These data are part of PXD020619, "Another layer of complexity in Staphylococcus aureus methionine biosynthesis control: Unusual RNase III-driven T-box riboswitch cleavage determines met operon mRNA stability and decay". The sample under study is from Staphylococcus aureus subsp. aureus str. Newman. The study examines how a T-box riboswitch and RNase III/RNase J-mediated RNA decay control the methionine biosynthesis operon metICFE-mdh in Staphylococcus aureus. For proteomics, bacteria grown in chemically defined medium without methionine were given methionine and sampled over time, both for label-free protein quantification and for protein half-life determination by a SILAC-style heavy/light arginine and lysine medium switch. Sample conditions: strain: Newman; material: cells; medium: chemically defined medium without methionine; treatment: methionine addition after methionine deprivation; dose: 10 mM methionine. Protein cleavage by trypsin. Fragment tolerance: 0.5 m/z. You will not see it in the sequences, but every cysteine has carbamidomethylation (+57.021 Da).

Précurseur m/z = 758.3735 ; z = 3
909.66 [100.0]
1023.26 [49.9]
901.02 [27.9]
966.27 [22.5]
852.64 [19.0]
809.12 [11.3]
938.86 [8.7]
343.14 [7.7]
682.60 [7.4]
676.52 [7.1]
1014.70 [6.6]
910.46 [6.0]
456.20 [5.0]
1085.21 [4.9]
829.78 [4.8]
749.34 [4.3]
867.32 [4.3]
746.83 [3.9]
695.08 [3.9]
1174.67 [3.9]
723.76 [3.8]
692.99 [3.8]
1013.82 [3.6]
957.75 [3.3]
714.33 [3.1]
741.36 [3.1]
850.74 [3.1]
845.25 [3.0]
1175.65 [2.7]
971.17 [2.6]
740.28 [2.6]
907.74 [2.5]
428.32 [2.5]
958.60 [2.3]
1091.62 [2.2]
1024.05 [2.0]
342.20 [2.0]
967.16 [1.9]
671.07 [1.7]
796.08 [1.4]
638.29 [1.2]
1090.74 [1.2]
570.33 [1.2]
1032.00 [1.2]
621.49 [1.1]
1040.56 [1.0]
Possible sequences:
- DININSIDGGFSLEDLTHQGK [99%]
Modifications: none
Share of listed intensity explained: 60%
Cleavages seen: 6 of 20
Precursor neutral mass: 2272.099 Da
Peak identities:
y9 1040.56
y13^2 695.08
y15^2 809.12
y17^2 909.66
y18^2 966.27
y19^2 1023.26
b3 343.14
b4 456.20
y16^2 or b16^2 852.64